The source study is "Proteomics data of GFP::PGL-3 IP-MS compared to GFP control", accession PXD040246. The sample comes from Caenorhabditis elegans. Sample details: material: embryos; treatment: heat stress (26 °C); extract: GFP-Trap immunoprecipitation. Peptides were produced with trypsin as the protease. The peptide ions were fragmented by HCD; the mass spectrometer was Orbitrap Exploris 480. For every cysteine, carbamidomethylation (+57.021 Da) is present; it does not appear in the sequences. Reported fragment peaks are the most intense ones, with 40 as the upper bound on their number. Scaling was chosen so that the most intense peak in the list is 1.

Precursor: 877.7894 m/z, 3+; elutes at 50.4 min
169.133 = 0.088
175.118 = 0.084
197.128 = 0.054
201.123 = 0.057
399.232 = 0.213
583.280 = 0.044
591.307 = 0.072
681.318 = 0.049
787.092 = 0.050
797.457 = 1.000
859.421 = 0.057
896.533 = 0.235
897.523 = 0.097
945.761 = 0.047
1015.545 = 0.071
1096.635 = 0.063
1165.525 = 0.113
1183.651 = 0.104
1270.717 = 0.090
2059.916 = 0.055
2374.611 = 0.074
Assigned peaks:
* 169.13 = internal PV-CO
* 175.12 = y1
* 197.13 = internal PV
* 201.12 = internal TV
* 399.23 = y7^2+
* 591.31 = b6
* 797.46 = y7
* 859.42 = b9-H2O
* 896.53 = y8
* 1096.64 = y10
* 1165.53 = b11
* 1183.65 = y11
* 1270.72 = y12
Sequence: FGTVSVASQQCPVSSSLVPQNGILR
Assignment confidence: 0.90
Could also be: none
PTMs: only the fixed ones; Chemical formula: C113H187N33O37S; Share of listed intensity explained: 82%; Measured neutral mass: 2630.346 Da; Residues whose order the peaks leave open: F1-V6, A7-C11, P12-V13, S16-L17, P19-L24